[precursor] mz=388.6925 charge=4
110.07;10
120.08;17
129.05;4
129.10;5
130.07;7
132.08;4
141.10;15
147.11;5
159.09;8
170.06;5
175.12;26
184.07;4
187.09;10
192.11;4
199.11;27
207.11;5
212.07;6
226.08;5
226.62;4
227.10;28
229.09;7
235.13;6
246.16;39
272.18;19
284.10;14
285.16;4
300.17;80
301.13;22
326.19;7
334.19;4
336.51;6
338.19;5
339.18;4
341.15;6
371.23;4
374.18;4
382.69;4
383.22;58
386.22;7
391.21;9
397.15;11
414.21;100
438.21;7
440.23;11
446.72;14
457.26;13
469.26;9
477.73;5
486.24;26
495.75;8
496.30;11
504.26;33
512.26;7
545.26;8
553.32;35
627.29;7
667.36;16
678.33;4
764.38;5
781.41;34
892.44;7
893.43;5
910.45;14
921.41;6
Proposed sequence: LWNMPENNGLHAR
Confidence: 99%
Other contenders: none found
Mods: none; Chemical formula: C67H102N22O19S; Calculated monoisotopic mass: 1550.7412 Da; Precursor mass error: -0.2 ppm; Share of listed intensity explained: 73%; Protein: Lariat debranching enzyme (DBR1, Q9UK59); Taxon: Homo sapiens
Matched peaks:
110.07;10 <Imm-H>
120.08;17 <n/a>
129.05;4 <n/a>
129.10;5 <n/a>
130.07;7 <n/a>
132.08;4 <n/a>
141.10;15 <n/a>
147.11;5 <n/a>
159.09;8 <Imm-W>
170.06;5 <n/a>
175.12;26 <y1>
184.07;4 <n/a>
187.09;10 <n/a>
192.11;4 <y3^2>
199.11;27 <int. PE-CO>
207.11;5 <n/a>
212.07;6 <n/a>
226.08;5 <n/a>
226.62;4 <n/a>
227.10;28 <int. PE>
229.09;7 <int. NN>
235.13;6 <n/a>
246.16;39 <y2>
272.18;19 <a2>
284.10;14 <n/a>
285.16;4 <int. NGL>
300.17;80 <b2>
301.13;22 <int. WN>
326.19;7 <n/a>
334.19;4 <y6^2>
336.51;6 <y9^3>
338.19;5 <n/a>
339.18;4 <n/a>
341.15;6 <int. PEN>
371.23;4 <n/a>
374.18;4 <n/a>
382.69;4 <y7-NH3^2>
383.22;58 <y3>
386.22;7 <a3>
391.21;9 <y7^2>
397.15;11 <n/a>
414.21;100 <b3>
438.21;7 <n/a>
440.23;11 <n/a>
446.72;14 <y8-H2O^2>
457.26;13 <n/a>
469.26;9 <n/a>
477.73;5 <n/a>
486.24;26 <n/a>
495.75;8 <y9-NH3^2>
496.30;11 <y4>
504.26;33 <y9^2>
512.26;7 <n/a>
545.26;8 <b4>
553.32;35 <y5>
627.29;7 <n/a>
667.36;16 <y6>
678.33;4 <n/a>
764.38;5 <y7-NH3>
781.41;34 <y7>
892.44;7 <y8-H2O>
893.43;5 <y8-NH3>
910.45;14 <y8>
921.41;6 <n/a>

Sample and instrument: The biological source of the sample is Homo sapiens. enzyme=trypsin. The method of fragmentation was HCD.